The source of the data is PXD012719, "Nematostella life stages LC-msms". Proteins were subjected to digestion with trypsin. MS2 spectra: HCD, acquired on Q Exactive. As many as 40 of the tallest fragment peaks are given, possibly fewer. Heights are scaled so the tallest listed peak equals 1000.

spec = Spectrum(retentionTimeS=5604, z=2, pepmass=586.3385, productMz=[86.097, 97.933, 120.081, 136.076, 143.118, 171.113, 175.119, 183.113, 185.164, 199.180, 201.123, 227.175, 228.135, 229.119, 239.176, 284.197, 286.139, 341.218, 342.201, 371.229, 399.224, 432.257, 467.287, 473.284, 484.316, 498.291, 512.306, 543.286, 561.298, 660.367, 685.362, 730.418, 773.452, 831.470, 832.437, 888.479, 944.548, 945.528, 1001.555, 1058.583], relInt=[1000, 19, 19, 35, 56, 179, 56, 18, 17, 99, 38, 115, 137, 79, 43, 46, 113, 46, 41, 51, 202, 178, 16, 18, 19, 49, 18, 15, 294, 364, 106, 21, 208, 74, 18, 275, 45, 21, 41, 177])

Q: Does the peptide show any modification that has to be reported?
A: Negative.

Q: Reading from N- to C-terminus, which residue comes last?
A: Arginine [R].

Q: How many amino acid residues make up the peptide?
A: Its length is 11 residues.

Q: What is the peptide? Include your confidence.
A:
1. IGLDLVEGTVR, probability 99%

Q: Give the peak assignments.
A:
86.097	L/I immonium
143.118	a2
171.113	b2
175.119	y1
183.113	int TV-H2O
201.123	int TV
229.119	int LD
284.197	b3
286.139	int GLD
342.201	int LDL
371.229	a4
399.224	b4
432.257	y4
484.316	a5
512.306	b5
543.286	y5-H2O
561.298	y5
660.367	y6
773.452	y7
888.479	y8
1001.555	y9
1058.583	y10

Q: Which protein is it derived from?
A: T-complex protein 1 subunit alpha (NEMVEDRAFT_v1g109595, A7S924), residues 436 to 446.

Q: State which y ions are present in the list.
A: y1, y4, y5, y6, y7, y8, y9 and y10.

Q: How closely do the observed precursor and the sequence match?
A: The calculated m/z comes out at 586.3377, for an error of +1.4 ppm.